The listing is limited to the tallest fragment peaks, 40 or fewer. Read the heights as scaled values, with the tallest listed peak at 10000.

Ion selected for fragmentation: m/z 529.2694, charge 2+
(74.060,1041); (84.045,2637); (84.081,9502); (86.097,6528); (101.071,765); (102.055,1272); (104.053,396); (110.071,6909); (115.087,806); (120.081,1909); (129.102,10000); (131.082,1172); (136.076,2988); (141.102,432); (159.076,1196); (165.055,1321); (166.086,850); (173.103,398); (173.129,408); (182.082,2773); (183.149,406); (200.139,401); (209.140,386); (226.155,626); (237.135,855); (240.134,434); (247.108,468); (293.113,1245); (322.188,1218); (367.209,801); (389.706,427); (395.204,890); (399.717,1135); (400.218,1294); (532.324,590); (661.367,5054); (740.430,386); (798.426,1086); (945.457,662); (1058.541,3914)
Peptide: LAHPISQEY
Probability correct: 90%
Mods: none; Matched intensity: 36%; Backbone bonds with an ion: 3 of 8; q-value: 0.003; Organism: Homo sapiens; Observed mass: 1056.524 Da; Residues whose order the peaks leave open: L1-H3, P4-I5, S6-E8
Peak assignments: [(182.08, "y1"), (322.19, "b3"), (532.32, "b5"), (293.11, "y2-H2O"), (84.05, "imm. E-H2O"), (86.10, "imm. L/I"), (101.07, "imm. Q"), (102.06, "imm. E"), (110.07, "imm. H"), (136.08, "imm. Y")]

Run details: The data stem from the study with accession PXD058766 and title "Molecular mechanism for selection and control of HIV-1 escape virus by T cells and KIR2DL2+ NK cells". Species listed for the study: Homo sapiens and Human immunodeficiency virus 1. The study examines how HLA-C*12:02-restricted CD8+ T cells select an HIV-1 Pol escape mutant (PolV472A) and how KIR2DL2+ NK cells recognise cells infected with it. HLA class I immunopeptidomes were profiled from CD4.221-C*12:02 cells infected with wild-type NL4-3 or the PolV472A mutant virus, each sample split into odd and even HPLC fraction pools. Sample conditions: strain: CD4.221-C*12:02; material: B lymphoblastoid cells; treatment: HIV-1 NL4-3 PolV472A infection; genotype: virus Pol V472A mutant; time: 3 days post infection; extract: HLA class I peptides (W6/32 immunoprecipitation); fraction: even fraction pool. The peptides under study were measured in the absence of a protease digestion step. Measurements were performed with Q Exactive HF as the instrument.